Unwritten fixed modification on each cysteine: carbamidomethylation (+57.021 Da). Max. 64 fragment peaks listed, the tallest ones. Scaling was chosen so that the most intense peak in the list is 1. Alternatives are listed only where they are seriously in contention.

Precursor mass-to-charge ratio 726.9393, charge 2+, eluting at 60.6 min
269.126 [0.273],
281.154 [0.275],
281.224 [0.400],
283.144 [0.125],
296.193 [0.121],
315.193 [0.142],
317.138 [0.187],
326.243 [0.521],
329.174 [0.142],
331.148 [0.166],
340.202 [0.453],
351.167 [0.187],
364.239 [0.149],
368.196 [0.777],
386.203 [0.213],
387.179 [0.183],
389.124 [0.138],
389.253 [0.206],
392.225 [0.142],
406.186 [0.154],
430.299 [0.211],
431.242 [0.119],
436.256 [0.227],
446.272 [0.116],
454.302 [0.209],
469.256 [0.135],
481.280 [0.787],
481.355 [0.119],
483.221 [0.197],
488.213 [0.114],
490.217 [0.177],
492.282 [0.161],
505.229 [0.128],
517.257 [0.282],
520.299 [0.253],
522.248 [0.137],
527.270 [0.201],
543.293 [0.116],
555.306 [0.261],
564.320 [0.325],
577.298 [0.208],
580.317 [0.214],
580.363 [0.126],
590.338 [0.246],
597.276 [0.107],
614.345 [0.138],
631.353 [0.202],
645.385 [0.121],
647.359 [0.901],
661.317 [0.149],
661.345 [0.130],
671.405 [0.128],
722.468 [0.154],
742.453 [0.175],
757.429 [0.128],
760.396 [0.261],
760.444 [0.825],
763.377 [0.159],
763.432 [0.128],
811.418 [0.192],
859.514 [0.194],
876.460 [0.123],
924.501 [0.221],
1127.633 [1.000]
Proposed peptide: LLVPGNVIGCLIGK
Certainty: 90%
PTMs: only the fixed ones; Monoisotopic mass: 1451.8534 Da; Mass error: +7.3 ppm; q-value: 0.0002; Neutral mass: 1451.864 Da; Order not fixed by the main ion series: L1-V3, P4-N6, C10-K14
Fragment annotation: y11+ 1127.63 | y6+ 647.36 | y7+ 760.44 | PGNVI internal 481.28 | VPGN internal 368.20 | b3+ 326.24 | y11++ 564.32 | PGN internal 269.13 | y5+ 590.34 | y8+ 859.51 | IGC internal 331.15

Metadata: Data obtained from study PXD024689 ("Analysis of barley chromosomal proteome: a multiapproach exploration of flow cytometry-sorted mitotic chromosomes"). Sample: Hordeum vulgare. Experimental condition: strain: Morex. The digesting enzyme was trypsin. Source instrument: maXis.